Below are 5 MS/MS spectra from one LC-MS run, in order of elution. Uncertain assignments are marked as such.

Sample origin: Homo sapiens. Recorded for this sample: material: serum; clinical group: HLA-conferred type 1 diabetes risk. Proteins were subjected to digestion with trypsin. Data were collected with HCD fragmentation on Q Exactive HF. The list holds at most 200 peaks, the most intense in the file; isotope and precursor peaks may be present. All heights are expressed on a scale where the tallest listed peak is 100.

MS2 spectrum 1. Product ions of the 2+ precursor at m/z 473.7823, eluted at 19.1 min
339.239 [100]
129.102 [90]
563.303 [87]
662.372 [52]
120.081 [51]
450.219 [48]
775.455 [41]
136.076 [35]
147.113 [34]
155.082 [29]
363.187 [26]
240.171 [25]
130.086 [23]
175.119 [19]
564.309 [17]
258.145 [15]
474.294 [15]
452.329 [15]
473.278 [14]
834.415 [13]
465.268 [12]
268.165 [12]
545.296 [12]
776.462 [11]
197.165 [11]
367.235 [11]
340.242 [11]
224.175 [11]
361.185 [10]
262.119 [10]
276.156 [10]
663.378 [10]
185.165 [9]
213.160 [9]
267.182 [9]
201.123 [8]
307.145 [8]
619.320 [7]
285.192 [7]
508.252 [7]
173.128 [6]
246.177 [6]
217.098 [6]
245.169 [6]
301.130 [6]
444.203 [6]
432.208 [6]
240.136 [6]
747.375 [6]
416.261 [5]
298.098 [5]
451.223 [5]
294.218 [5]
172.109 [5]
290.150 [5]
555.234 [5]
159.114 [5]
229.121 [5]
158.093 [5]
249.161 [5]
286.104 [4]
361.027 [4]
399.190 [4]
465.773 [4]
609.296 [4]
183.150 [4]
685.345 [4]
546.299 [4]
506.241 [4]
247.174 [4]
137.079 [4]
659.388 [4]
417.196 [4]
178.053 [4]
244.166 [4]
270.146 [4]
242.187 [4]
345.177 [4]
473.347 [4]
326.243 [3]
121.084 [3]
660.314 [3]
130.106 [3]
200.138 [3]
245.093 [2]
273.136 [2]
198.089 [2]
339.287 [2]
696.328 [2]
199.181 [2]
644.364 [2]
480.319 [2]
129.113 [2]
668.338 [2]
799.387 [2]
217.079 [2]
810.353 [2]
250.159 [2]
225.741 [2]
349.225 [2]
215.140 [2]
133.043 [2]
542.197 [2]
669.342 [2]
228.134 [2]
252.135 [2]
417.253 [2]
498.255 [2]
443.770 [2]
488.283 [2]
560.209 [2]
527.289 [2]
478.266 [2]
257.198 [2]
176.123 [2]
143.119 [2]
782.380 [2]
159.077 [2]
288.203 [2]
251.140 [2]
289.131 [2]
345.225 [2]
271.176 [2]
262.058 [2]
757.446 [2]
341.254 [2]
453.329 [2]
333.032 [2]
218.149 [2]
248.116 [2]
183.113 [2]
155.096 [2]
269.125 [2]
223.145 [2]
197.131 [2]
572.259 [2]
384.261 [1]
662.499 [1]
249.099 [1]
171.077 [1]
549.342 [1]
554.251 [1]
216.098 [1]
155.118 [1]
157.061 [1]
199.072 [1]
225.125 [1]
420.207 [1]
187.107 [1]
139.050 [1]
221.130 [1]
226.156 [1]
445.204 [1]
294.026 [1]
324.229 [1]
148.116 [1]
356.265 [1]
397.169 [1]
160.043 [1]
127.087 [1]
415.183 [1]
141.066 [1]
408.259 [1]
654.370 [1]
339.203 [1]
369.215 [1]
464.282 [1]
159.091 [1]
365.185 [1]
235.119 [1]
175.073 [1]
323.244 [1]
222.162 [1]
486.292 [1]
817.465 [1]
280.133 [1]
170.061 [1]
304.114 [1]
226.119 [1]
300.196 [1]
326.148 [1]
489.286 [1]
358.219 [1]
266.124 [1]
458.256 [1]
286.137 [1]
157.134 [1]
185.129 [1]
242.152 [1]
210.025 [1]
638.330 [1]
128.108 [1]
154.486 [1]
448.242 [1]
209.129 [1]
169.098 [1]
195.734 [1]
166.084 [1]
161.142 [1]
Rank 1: (carb)-KLVLSSEK
Probability: 0.85
Close rivals: none
Mods: carbamylation on the N-terminus | Precursor neutral mass: 945.550 Da
Assignments: {"129.102": "y(1)-H2O", "130.086": "y(1)-NH3", "130.106": "y(1)-H2O isotope", "147.113": "y(1)", "148.116": "y(1) isotope", "157.061": "int. SS-H2O", "172.109": "b(1)", "173.128": "int. LS-CO", "175.073": "int. SS", "183.113": "int. LS-H2O", "185.165": "int. LV-CO", "201.123": "int. LS", "213.160": "int. LV", "217.098": "y(4)-NH3^2", "240.171": "b(4)-H2O^2", "257.198": "a(2)", "258.145": "y(2)-H2O", "267.182": "b(2)-H2O", "268.165": "b(2)-NH3", "276.156": "y(2)", "285.192": "b(2)", "286.104": "int. SSE-H2O", "304.114": "int. SSE", "326.243": "int. LVL", "345.177": "y(3)-H2O", "356.265": "a(3)", "363.187": "y(3)", "367.235": "b(3)-NH3", "384.261": "b(3)", "417.196": "int. LSSE", "432.208": "y(4)-H2O", "450.219": "y(4)", "451.223": "y(4) isotope", "465.268": "precursor-NH3^2", "465.773": "precursor-NH3^2 isotope", "480.319": "b(4)-NH3", "545.296": "y(5)-H2O", "546.299": "y(5)-H2O isotope", "563.303": "y(5)", "564.309": "y(5) isotope", "644.364": "y(6)-H2O", "662.372": "y(6)", "663.378": "y(6) isotope", "757.446": "y(7)-H2O", "775.455": "y(7)", "776.462": "y(7) isotope"}

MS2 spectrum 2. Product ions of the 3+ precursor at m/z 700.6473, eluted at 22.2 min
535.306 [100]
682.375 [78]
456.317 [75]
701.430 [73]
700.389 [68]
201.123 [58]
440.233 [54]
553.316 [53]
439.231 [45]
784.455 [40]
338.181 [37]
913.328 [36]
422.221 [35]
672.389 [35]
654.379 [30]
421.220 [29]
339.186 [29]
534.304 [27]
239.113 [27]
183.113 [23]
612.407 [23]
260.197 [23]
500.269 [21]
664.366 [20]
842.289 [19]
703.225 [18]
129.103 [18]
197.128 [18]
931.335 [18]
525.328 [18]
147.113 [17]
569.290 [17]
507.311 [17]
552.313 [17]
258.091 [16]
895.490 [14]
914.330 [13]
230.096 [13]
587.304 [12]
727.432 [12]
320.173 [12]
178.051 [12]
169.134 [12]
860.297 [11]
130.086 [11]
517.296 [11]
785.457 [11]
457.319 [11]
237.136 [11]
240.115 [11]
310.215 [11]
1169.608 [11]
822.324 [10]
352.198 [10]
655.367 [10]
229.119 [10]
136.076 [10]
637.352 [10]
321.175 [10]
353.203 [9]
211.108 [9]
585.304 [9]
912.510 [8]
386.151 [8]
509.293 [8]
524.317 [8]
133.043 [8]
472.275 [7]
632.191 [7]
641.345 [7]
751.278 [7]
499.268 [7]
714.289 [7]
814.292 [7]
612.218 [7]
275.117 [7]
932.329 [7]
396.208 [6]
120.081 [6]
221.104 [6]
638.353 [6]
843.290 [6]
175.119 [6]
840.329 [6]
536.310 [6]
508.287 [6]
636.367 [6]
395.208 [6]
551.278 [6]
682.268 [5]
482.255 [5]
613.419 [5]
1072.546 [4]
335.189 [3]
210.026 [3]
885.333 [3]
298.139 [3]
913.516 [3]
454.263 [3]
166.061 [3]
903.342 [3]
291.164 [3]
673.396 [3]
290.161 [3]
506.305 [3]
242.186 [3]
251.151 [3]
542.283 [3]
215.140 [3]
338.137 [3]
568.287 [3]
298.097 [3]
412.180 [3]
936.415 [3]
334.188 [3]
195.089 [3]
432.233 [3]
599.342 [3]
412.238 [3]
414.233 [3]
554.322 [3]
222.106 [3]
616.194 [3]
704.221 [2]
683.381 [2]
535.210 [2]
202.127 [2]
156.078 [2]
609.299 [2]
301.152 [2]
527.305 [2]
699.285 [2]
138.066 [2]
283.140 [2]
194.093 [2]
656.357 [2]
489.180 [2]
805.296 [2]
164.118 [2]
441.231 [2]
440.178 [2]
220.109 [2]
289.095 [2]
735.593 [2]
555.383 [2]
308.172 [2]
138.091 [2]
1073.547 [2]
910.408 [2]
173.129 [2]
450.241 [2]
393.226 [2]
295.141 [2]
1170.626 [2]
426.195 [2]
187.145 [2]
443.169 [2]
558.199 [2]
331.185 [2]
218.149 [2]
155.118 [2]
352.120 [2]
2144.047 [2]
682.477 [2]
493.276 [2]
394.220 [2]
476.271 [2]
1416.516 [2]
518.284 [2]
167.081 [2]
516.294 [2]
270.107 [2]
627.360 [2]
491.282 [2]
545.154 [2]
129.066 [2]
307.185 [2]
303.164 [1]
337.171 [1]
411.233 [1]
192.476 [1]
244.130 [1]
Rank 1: EVSSC(cam)HC(cam)APC(cam)QGN(deam)GVPVLK
Probability: 0.99
Close rivals: none
Mods: carbamidomethylation on C5, carbamidomethylation on C7, carbamidomethylation on C10 and deamidation on N13 | Precursor neutral mass: 2098.920 Da
Assignments: {"129.103": "y(1)-H2O", "130.086": "y(1)-NH3", "133.043": "immonium C(cam)", "147.113": "y(1)", "201.123": "a(2)", "202.127": "a(2) isotope", "211.108": "b(2)-H2O", "229.119": "b(2)", "242.186": "y(2)-H2O", "260.197": "y(2)", "298.139": "b(3)-H2O", "310.215": "int. PVL", "386.151": "int. PC(cam)Q", "443.169": "int. PC(cam)QG", "456.317": "y(4)", "457.319": "y(4) isotope", "555.383": "y(5)", "558.199": "int. PC(cam)QGN(deam)", "585.304": "y(11)^2", "612.407": "y(6)", "682.268": "b(6)-H2O", "727.432": "y(7)", "784.455": "y(8)", "785.457": "y(8) isotope", "814.292": "b(15)-NH3^2", "842.289": "b(7)-H2O", "843.290": "b(7)-H2O isotope", "860.297": "b(7)", "895.490": "y(9)-NH3", "903.342": "a(8)", "912.510": "y(9)", "913.328": "b(8)-H2O", "913.516": "y(9) isotope", "914.330": "b(8)-H2O isotope", "931.335": "b(8)", "936.415": "y(17)^2", "1072.546": "y(10)", "1073.547": "y(10) isotope", "1169.608": "y(11)"}

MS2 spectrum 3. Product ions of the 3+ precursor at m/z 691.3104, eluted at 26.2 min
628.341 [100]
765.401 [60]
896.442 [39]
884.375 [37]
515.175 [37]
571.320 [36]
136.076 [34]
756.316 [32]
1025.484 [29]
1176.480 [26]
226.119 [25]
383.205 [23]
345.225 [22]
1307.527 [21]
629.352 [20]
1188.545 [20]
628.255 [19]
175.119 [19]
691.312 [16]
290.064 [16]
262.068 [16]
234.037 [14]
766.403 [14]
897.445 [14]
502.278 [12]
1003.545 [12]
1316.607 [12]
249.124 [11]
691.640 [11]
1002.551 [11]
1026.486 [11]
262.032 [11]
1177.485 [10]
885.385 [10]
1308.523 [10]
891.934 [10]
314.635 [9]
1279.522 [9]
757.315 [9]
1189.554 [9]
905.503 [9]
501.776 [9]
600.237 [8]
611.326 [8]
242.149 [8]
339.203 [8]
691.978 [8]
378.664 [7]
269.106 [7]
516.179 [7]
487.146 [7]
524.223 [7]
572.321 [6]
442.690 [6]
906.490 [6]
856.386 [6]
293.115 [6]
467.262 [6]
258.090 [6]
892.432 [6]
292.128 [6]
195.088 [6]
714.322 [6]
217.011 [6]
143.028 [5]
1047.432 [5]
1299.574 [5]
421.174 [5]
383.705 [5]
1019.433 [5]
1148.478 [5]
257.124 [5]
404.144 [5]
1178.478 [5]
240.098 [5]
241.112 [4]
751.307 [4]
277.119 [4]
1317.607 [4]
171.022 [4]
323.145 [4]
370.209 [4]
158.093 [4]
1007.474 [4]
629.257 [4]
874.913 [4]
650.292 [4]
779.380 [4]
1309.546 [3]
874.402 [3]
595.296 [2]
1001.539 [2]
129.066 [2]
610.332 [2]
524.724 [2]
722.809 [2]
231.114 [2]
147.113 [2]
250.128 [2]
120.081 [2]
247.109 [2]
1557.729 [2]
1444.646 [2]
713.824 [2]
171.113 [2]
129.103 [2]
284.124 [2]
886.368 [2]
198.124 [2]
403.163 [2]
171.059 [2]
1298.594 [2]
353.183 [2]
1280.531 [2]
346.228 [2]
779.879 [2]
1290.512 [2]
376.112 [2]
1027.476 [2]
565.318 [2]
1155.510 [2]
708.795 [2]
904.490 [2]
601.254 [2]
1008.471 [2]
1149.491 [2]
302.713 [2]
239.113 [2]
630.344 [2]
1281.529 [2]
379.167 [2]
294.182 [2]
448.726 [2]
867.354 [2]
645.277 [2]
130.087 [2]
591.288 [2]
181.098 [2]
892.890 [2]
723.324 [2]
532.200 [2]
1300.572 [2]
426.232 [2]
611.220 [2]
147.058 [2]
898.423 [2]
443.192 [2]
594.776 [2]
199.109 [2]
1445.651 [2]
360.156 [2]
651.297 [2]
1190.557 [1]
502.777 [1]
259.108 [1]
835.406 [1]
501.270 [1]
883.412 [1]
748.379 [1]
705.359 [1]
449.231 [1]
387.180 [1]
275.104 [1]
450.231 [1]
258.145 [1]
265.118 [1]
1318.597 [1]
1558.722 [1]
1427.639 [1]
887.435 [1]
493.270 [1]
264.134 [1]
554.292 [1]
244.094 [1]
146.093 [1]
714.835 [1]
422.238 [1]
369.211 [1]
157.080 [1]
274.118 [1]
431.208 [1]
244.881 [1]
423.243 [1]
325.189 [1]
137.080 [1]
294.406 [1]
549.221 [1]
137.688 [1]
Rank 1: unassigned
Precursor neutral mass: 2070.909 Da

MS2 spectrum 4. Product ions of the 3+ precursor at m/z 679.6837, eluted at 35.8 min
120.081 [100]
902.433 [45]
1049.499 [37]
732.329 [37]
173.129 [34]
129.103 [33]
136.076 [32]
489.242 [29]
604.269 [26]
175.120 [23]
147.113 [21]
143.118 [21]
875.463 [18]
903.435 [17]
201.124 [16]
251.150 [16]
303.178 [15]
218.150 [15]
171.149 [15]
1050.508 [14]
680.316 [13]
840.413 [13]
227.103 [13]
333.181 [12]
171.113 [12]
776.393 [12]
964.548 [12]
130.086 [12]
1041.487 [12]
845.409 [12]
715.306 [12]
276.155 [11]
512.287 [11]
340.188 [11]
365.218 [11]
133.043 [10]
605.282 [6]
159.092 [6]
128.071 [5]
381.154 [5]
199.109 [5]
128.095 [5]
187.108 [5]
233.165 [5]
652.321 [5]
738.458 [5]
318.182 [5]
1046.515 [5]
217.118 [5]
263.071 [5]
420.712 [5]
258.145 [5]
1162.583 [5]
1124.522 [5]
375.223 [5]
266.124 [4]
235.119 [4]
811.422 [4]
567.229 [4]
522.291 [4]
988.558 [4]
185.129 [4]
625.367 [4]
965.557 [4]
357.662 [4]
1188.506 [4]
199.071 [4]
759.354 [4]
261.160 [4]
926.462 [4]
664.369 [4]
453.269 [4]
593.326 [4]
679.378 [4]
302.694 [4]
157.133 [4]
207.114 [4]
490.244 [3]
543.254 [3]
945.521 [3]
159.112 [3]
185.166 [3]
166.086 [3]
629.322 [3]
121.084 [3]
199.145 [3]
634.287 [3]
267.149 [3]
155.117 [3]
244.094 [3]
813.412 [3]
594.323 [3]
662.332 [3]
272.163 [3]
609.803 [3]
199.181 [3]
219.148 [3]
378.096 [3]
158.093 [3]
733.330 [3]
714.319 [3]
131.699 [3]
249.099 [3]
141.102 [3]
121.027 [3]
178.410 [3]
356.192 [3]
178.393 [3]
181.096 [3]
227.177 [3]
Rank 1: unidentified
Precursor neutral mass: 2036.029 Da

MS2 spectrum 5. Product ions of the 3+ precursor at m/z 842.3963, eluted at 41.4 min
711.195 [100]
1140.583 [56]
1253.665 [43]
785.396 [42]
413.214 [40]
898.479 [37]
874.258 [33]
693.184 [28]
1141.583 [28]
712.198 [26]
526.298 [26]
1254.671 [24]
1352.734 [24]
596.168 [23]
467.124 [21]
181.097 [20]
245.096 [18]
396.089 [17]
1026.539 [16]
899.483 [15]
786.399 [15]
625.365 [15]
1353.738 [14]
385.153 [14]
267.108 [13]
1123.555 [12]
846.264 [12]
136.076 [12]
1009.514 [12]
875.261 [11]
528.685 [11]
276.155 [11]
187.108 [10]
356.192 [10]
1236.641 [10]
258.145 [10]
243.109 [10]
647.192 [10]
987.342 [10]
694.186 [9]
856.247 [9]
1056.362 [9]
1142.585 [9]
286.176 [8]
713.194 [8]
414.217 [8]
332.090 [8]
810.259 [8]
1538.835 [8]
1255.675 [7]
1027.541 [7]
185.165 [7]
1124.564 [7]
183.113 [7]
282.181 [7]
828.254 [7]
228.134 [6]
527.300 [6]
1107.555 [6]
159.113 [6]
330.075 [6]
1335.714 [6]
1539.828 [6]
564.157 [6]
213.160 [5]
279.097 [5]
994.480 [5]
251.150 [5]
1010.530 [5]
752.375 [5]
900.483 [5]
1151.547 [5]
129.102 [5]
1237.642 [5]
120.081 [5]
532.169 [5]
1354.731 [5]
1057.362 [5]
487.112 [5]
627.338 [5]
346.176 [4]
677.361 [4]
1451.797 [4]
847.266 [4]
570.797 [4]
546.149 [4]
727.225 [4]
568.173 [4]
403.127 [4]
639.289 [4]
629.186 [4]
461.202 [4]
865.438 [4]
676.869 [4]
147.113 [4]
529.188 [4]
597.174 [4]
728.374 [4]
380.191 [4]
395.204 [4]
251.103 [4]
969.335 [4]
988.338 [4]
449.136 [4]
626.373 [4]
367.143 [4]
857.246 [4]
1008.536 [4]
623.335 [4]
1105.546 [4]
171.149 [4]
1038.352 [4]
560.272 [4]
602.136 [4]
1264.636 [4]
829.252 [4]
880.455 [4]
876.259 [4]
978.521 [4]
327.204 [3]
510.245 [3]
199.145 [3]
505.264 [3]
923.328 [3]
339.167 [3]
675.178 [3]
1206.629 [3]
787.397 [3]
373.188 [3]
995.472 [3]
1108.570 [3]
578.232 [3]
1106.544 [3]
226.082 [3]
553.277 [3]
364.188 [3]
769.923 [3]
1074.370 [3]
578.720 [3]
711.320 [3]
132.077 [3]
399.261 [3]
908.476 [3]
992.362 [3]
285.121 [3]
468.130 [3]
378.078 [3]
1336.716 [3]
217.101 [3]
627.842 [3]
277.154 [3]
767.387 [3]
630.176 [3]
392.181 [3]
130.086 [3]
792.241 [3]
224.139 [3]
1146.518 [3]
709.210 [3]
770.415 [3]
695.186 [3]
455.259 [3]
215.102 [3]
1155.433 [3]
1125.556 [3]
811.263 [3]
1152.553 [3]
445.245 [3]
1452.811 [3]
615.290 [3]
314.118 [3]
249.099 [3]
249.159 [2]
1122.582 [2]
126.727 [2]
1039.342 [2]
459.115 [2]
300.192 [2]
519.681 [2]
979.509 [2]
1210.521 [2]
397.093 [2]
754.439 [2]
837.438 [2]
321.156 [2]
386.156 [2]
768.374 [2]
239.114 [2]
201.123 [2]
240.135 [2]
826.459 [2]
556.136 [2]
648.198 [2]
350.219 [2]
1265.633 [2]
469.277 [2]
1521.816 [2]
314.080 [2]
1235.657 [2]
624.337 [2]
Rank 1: M(ox)PC(triox)AEDYLSVVLNQLC(cam)VLHEK
Probability: 0.90
Close rivals: none
Mods: oxidation on M1, trioxidation on C3 and carbamidomethylation on C16 | Precursor neutral mass: 2524.167 Da
Assignments: {"129.102": "y(1)-H2O", "130.086": "y(1)-NH3", "136.076": "immonium Y", "147.113": "y(1)", "159.113": "int. SV-CO", "171.149": "int. VV-CO", "181.097": "b(2)-CH4SO", "183.113": "int. LS-H2O", "185.165": "int. VL-CO", "187.108": "int. SV", "199.145": "int. VV", "201.123": "int. LS", "213.160": "int. VL", "217.101": "a(2)", "228.134": "int. LN", "239.114": "int. HE-CO", "243.109": "int. NQ", "245.096": "b(2)", "249.099": "int. HE-H2O", "249.159": "int. YL-CO", "251.103": "int. DY-CO", "251.150": "int. LH", "258.145": "y(2)-H2O", "267.108": "int. HE", "276.155": "y(2)", "277.154": "int. YL", "279.097": "int. DY", "282.181": "int. LSV-H2O", "286.176": "int. SVV", "300.192": "int. LSV", "327.204": "int. VLN", "332.090": "b(3)-CH4SO", "346.176": "int. YLS-H2O", "350.219": "int. VLH", "356.192": "int. LNQ", "364.188": "int. YLS", "373.188": "int. LC(cam)V", "378.078": "b(3)-H2O", "380.191": "int. LHE", "392.181": "int. DYL", "395.204": "y(3)-H2O", "396.089": "b(3)", "397.093": "b(3) isotope", "399.261": "int. LSVV", "403.127": "b(4)-CH4SO", "413.214": "y(3)", "414.217": "y(3) isotope", "449.136": "int. PC(triox)AE", "455.259": "int. VLNQ", "467.124": "b(4)", "468.130": "b(4) isotope", "469.277": "int. LNQL", "505.264": "y(8)-NH3^2", "510.245": "int. C(cam)VLH", "526.298": "y(4)", "527.300": "y(4) isotope", "532.169": "b(5)-CH4SO", "564.157": "int. PC(triox)AED", "568.173": "a(5)", "570.797": "y(9)^2", "596.168": "b(5)", "597.174": "b(5) isotope", "625.365": "y(5)", "626.373": "y(5) isotope", "627.338": "y(10)^2", "627.842": "y(10)^2 isotope", "647.192": "b(6)-CH4SO", "648.198": "b(6)-CH4SO isotope", "676.869": "y(11)^2", "693.184": "b(6)-H2O", "694.186": "b(6)-H2O isotope", "695.186": "b(6)-H2O 2nd isotope", "711.195": "b(6)", "712.198": "b(6) isotope", "713.194": "b(6) 2nd isotope", "727.225": "int. PC(triox)AEDY", "767.387": "y(6)-H2O", "768.374": "y(6)-NH3", "769.923": "y(13)^2", "785.396": "y(6)", "786.399": "y(6) isotope", "787.397": "y(6) 2nd isotope", "810.259": "b(7)-CH4SO", "811.263": "b(7)-CH4SO isotope", "826.459": "y(14)^2", "846.264": "a(7)", "847.266": "a(7) isotope", "856.247": "b(7)-H2O", "857.246": "b(7)-H2O isotope", "874.258": "b(7)", "875.261": "b(7) isotope", "876.259": "b(7) 2nd isotope", "898.479": "y(7)", "899.483": "y(7) isotope", "900.483": "y(7) 2nd isotope", "969.335": "b(8)-H2O", "987.342": "b(8)", "988.338": "b(8) isotope", "1008.536": "y(8)-H2O", "1009.514": "y(8)-NH3", "1026.539": "y(8)", "1027.541": "y(8) isotope", "1056.362": "b(9)-H2O", "1057.362": "b(9)-H2O isotope", "1074.370": "b(9)", "1123.555": "y(9)-NH3", "1124.564": "y(9)-NH3 isotope", "1140.583": "y(9)", "1141.583": "y(9) isotope", "1142.585": "y(9) 2nd isotope", "1155.433": "b(10)-H2O", "1235.657": "y(10)-H2O", "1236.641": "y(10)-NH3", "1237.642": "y(10)-NH3 isotope", "1253.665": "y(10)", "1254.671": "y(10) isotope", "1255.675": "y(10) 2nd isotope", "1335.714": "y(11)-NH3", "1336.716": "y(11)-NH3 isotope", "1352.734": "y(11)", "1353.738": "y(11) isotope", "1354.731": "y(11) 2nd isotope", "1451.797": "y(12)", "1452.811": "y(12) isotope", "1521.816": "y(13)-NH3", "1538.835": "y(13)", "1539.828": "y(13) isotope"}